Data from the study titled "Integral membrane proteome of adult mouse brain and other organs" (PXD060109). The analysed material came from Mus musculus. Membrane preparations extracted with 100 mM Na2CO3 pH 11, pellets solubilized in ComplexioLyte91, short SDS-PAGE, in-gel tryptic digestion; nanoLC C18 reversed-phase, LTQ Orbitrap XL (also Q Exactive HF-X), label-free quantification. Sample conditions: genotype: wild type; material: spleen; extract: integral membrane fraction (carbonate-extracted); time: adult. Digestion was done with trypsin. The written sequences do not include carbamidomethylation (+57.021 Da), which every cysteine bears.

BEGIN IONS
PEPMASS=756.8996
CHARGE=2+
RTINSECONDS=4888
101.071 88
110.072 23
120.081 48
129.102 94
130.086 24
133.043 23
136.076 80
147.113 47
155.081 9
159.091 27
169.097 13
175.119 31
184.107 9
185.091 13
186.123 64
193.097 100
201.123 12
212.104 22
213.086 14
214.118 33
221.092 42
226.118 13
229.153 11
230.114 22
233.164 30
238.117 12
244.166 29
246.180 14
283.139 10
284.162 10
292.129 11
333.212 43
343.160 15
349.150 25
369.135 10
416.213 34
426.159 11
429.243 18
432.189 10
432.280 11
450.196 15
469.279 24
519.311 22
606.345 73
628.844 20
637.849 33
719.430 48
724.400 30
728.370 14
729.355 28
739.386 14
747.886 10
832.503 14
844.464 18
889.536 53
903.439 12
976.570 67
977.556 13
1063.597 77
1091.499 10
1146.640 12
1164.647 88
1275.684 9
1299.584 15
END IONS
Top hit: GYQTSSGLISSVSVK
Conf.: 0.99
Modifications: none
Elemental formula: C65H109N17O24
Calculated mass: 1511.7831 Da
Bonds covered: 13 of 14
Source protein: P2X purinoceptor 1 (P2rx1, P51576)
Precursor neutral mass: 1511.785 Da
Annotation: 101.071 -> imm(Q) | 129.102 -> y1-H2O | 130.086 -> y1-NH3 | 136.076 -> imm(Y) | 147.113 -> y1 | 193.097 -> a2 | 201.123 -> IS internal | 212.104 -> QT-H2O internal | 221.092 -> b2 | 229.153 -> y2-NH3 | 230.114 -> QT internal | 246.180 -> y2 | 292.129 -> YQ internal | 333.212 -> y3 | 349.150 -> b3 | 432.189 -> b4-H2O | 432.280 -> y4 | 450.196 -> b4 | 519.311 -> y5 | 606.345 -> y6 | 637.849 -> y13-H2O^2 | 719.430 -> y7 | 747.886 -> prec-H2O^2 | 832.503 -> y8 | 889.536 -> y9 | 976.570 -> y10 | 1063.597 -> y11 | 1146.640 -> y12-H2O | 1164.647 -> y12 | 1275.684 -> y13-NH3